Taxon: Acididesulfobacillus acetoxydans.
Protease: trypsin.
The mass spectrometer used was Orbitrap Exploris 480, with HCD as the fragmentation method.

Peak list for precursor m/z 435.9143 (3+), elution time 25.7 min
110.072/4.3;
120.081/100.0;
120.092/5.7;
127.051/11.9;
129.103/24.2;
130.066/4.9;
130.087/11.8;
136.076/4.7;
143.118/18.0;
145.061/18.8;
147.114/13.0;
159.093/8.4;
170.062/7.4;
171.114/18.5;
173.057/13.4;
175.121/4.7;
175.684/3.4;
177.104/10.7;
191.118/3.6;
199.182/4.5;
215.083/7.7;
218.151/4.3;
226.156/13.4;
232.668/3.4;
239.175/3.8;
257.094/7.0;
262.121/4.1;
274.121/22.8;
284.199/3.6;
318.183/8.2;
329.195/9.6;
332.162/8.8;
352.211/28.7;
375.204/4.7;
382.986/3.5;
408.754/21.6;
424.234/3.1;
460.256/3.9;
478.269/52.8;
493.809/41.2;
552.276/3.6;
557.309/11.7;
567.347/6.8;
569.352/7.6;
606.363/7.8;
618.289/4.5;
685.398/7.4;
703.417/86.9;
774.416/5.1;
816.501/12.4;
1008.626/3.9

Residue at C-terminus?
Lysine (K)

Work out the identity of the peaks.
147.114 (y1), 218.151 (y2), 478.269 (y4), 606.363 (y5), 703.417 (y6), 352.211 (y6^2), 816.501 (y7), 408.754 (y7^2), 493.809 (y9^2), 567.347 (y10^2), 173.057 (b2), 129.103 (y1-H2O), 130.087 (y1-NH3), 460.256 (y4-H2O), 145.061 (a2), 143.118 (int(GL-CO)), 171.114 (int(GL)), 226.156 (int(PK)), 262.121 (int(GFG)), 284.199 (int(GLL)), 318.183 (int(FGL)), 332.162 (int(PYA)), 375.204 (int(GFGL)), 557.309 (int(PKPYA)), 120.081 (immonium F), 136.076 (immonium Y)

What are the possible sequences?
DGFGLLPKPYAK (confidence 0.99)

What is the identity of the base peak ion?
At m/z 120.081: immonium F, corresponding to the immonium ion of phenylalanine.

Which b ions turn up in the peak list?
b2.